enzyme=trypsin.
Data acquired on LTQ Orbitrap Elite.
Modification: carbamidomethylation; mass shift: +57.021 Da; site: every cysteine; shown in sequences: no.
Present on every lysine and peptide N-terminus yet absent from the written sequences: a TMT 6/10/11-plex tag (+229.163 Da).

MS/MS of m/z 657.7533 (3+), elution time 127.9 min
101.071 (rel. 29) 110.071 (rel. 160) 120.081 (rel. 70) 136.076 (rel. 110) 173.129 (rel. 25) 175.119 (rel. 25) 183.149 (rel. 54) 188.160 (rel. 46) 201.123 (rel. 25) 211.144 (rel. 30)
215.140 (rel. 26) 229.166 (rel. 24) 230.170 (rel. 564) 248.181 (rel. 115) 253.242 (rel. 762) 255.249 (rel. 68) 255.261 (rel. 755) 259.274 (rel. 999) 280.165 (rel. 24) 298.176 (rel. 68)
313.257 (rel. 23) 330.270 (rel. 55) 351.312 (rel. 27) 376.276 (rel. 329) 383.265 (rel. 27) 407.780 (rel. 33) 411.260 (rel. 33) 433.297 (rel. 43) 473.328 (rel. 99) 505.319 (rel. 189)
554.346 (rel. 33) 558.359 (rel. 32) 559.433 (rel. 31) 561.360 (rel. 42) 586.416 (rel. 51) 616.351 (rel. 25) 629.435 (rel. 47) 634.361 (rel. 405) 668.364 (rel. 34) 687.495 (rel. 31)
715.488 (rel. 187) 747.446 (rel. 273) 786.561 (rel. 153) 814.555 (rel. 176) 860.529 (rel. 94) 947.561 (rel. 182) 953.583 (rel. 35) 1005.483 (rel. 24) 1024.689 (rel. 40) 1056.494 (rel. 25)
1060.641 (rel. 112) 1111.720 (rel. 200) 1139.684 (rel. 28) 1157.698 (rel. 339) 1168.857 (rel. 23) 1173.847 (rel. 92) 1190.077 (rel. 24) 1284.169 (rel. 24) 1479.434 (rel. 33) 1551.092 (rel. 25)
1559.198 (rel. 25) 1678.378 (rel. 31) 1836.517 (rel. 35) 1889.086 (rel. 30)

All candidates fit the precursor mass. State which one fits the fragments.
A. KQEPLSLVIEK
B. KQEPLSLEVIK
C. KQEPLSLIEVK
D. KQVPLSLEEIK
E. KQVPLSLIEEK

Candidate E.

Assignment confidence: confident, 99%
Assigned peaks:
ion	m/z
intact tag	230.170
y3	634.361
y8	1157.698
y1	376.276
y4	747.446
b6	1111.720
y2	505.319
b2	715.488
y6	947.561
b3	814.555
a3	786.561
y7	1060.641
y5	860.529
int(PLS)	298.176
b5	1024.689
b3++	407.780
int(PLSL)	411.260
a2	687.495
a1	559.433
immonium Q	101.071
y8-H2O	1139.684
y3-H2O	616.351
int(PLS-H2O)	280.165